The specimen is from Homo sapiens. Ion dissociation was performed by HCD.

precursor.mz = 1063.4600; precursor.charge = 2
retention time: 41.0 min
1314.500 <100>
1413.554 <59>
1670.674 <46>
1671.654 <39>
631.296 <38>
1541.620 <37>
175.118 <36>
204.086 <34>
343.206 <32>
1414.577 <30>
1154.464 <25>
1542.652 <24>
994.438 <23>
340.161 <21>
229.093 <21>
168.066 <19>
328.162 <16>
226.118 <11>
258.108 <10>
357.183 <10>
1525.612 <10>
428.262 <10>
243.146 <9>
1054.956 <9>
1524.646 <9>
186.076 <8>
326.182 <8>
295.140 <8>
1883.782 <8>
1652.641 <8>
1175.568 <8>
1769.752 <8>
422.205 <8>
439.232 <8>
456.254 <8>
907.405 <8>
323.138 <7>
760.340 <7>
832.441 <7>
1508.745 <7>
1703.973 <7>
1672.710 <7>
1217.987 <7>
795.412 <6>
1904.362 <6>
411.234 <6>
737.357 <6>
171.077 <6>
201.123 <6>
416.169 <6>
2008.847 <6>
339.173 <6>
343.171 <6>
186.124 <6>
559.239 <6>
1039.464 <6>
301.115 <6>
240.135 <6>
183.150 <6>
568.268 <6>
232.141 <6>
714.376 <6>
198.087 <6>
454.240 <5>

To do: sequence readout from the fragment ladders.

The precursor appears at m/z 1063.4600 with charge 2+; its neutral mass is 2124.905 Da.

y ions: C-terminus first, starting mass water plus a proton (19.018):
y1 175.118: +156.100 = R
y3 343.206: +168.088 = a mass that would fit A + P
y5 631.296: +288.090 = a mass that would fit C(+57.02) + Q
y6 760.340: +129.044 = E
y7 907.405: +147.065 = F
y8 994.438: +87.033 = S
y9 1154.464: +160.026 = C(+57.02)
y10 1314.500: +160.036 = C(+57.02)
y11 1413.554: +99.054 = V
y12 1541.620: +128.066 = Q
y13 1670.674: +129.054 = E
y14 1769.752: +99.078 = V
y15 1883.782: +114.030 = N
From the final y ion to the whole peptide (MH+): 242.13 = a mass that would fit E + L/I, or K + N

Series: b; read from: N-terminus; start: a proton (1.007):
b2 243.146: +242.139 = a mass that would fit E + L/I, or K + N
b3 357.183: +114.037 = N
b4 456.254: +99.071 = V

Together the steps give (242.139 Da)NVEQVC[+57.0215]C[+57.0215]SFE(288.090 Da)(168.088 Da)R, with each open stretch written as its mass.

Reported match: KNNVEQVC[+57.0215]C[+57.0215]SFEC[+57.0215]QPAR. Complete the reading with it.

The gap of 242.139 is KN, calculated 242.138.
The gap of 288.090 is C[+57.0215]Q, calculated 288.089.
The gap of 168.088 is PA, calculated 168.090.
The whole peptide comes to 2124.914 Da, against 2124.905 measured.

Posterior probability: 0.99
Marked peaks:
y1	175.118
b2-NH3	226.118
internal NN	229.093
b2	243.146
internal EQ	258.108
y3-NH3	326.182
internal NNV	328.162
b3-H2O	339.173
b3-NH3	340.161
y3	343.206
b3	357.183
a4	428.262
b4-NH3	439.232
y4-NH3	454.240
b4	456.254
b5-NH3	568.268
y5	631.296
y6	760.340
y7	907.405
y8	994.438
prec-NH3²⁺	1054.956
y9	1154.464
y10	1314.500
y11	1413.554
y12	1541.620
y13-H2O	1652.641
y13	1670.674
y14	1769.752
y15	1883.782